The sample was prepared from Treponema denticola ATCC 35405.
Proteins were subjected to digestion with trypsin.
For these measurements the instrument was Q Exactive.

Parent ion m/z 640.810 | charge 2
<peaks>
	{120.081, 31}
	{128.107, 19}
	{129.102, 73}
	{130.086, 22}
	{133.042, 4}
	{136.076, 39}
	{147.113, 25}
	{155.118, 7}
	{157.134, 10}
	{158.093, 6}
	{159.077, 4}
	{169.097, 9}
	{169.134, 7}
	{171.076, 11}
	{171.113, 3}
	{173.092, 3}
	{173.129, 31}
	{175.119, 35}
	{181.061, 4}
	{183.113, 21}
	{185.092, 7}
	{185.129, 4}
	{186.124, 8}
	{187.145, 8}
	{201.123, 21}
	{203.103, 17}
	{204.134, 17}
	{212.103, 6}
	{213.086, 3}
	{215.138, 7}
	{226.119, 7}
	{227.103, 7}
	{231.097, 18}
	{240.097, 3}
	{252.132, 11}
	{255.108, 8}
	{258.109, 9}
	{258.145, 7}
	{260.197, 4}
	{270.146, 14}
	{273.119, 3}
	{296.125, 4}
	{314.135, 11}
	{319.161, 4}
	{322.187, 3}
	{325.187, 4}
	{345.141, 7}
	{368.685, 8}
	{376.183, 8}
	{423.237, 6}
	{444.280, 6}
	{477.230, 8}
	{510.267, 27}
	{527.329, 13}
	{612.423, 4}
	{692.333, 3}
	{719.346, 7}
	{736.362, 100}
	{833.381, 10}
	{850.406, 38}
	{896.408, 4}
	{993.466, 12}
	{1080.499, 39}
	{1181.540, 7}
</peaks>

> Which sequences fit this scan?
VTSE[Methyl]NPESTFR (prob. 0.90)

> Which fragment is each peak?
y1 = 175.119, y2 = 322.187, y3 = 423.237, y4 = 510.267, y6 = 736.362, y6²⁺ = 368.685, y7 = 850.406, y8 = 993.466, y9 = 1080.499, y10 = 1181.540, b2 = 201.123, y1-NH3 = 158.093, y7-NH3 = 833.381, b2-H2O = 183.113, b3-H2O = 270.146, a2 = 173.129, int(SE[Methyl]-CO) = 203.103, int(NP) = 212.103, int(SE[Methyl]-H2O) = 213.086, int(PE) = 227.103, int(SE[Methyl]) = 231.097, int(E[Methyl]N-H2O) = 240.097, int(E[Methyl]N) = 258.109, int(PES-H2O) = 296.125, int(PES) = 314.135, int(SE[Methyl]N) = 345.141, imm(F) = 120.081

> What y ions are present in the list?
y1, y2, y3, y4, y6, y7, y8, y9 and y10.

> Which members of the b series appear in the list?
b2.

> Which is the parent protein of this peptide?
Chaperone protein ClpB (clpB, Q73K92), residues 149 to 159.

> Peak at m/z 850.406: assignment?
m/z 850.406 is identified as y7, representing the last 7 residues (NPESTFR), charge 1+.